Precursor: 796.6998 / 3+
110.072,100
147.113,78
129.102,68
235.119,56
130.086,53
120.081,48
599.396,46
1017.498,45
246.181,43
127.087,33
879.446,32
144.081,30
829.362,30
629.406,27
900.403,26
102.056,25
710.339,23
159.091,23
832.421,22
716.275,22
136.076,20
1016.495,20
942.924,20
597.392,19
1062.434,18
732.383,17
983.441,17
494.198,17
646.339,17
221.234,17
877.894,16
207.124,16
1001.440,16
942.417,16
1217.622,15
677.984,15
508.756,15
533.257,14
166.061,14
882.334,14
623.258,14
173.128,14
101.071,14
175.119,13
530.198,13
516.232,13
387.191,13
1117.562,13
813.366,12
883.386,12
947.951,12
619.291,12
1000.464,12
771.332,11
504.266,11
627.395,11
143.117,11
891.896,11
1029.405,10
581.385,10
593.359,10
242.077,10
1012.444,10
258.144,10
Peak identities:
y1 +K 147.113
y2 +V 246.181
y4 +EE 504.266
y5 +D 619.291
y6 +L 732.383
y7 +F 879.446
y8 +H 1016.495
y8²⁺ 508.756
y9 +T 1117.562
y15²⁺ 947.951
y16³⁺ +H 677.984
y17³⁺ +P 710.339
b4 494.198
b7 +LC[Carbamidomethyl]D 882.334
b8 +F 1029.405
b15²⁺ 942.924
y1-H2O 129.102
y1-NH3 130.086
b2-H2O 242.077
int. PHLC[Carbamidomethyl]D 623.258
E immonium 102.056
H immonium 110.072
F immonium 120.081
What it could be:
  [Carbamyl]-TDPHLC[Carbamidomethyl]DFLETHFLDEEVK (confidence 0.99)
Mods: carbamylation on the N-terminus and carbamidomethylation on C6
Elemental formula: C105H154N26O36S
Calculated monoisotopic mass: 2387.0740 Da
Intensity explained: 46%
Bonds covered: 13 of 18
From protein: Ferritin light chain (FTL, P02792)
Neutral mass: 2387.078 Da
Order not shown by the fragments: T1-D2, L5-D7, L9-E10

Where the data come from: organism=Homo sapiens. Recorded for this sample: material: liver tissue; method: LC-MS/MS, Q Exactive HF. The proteins had been digested by trypsin. The peptide ions were fragmented by HCD.